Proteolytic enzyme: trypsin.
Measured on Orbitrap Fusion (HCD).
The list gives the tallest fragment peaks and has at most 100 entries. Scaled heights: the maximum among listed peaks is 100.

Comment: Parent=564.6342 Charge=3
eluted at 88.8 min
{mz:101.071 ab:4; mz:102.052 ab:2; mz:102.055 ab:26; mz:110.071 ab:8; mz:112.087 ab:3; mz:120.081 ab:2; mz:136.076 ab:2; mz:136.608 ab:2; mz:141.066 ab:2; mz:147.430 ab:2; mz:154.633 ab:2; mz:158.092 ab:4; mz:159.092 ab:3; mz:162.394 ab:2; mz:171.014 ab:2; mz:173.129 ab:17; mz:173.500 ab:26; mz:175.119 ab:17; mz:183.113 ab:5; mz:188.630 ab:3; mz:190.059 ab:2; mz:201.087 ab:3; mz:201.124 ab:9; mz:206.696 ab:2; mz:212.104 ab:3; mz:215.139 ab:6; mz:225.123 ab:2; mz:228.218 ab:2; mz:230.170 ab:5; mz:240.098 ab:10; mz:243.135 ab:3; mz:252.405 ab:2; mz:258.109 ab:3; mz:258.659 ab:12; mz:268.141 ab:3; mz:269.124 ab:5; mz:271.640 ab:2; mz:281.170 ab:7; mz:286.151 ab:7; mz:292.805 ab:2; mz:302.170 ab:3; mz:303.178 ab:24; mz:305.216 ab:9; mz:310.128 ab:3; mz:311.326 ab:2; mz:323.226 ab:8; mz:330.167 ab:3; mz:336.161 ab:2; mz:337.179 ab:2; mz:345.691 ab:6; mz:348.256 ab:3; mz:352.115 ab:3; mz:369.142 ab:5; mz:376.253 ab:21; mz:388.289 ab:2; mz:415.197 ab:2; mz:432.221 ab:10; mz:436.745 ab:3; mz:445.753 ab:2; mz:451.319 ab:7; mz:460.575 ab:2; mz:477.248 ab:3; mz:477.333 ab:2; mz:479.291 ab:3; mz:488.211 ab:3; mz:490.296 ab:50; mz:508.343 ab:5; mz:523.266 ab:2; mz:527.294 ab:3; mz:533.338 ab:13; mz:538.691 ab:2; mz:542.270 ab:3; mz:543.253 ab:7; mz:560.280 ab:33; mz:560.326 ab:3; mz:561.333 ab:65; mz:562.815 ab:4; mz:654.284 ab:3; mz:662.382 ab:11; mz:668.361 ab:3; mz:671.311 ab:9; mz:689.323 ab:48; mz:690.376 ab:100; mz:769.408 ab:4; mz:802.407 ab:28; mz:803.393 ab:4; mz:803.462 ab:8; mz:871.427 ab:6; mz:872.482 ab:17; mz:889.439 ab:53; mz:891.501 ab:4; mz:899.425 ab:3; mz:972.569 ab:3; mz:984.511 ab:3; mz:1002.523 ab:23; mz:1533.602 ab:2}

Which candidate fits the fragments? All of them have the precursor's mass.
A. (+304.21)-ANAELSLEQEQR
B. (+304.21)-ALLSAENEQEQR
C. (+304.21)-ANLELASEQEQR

It's A: (+304.21)-ANAELSLEQEQR. Series b and y, matched ions: 13 for A, 6 for B and 7 for C.

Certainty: 99%
Assigned peaks: 101.07 immonium Q, 102.06 immonium E, 112.09 immonium R-NH3, 158.09 y1-NH3, 173.13 int LS-CO, 175.12 y1, 183.11 int LS-H2O, 201.09 int AE, 201.12 int LS, 215.14 int EL-CO, 225.12 int EL-H2O, 240.10 int EQ-H2O, 243.14 int EL, 258.11 int EQ, 271.64 y4-H2O++, 286.15 y2-NH3, 303.18 y2, 305.22 cleaved tag, 330.17 int ELS, 336.16 y5-H2O++, 348.26 a1, 376.25 b1, 415.20 y3-NH3, 432.22 y3, 490.30 b2, 533.34 a3, 542.27 y4-H2O, 543.25 y4-NH3, 560.28 y4, 561.33 b3, 662.38 a4, 671.31 y5-H2O, 689.32 y5, 690.38 b4, 802.41 y6, 803.46 b5, 871.43 y7-H2O, 872.48 b6-H2O, 889.44 y7, 984.51 y8-H2O, 1002.52 y8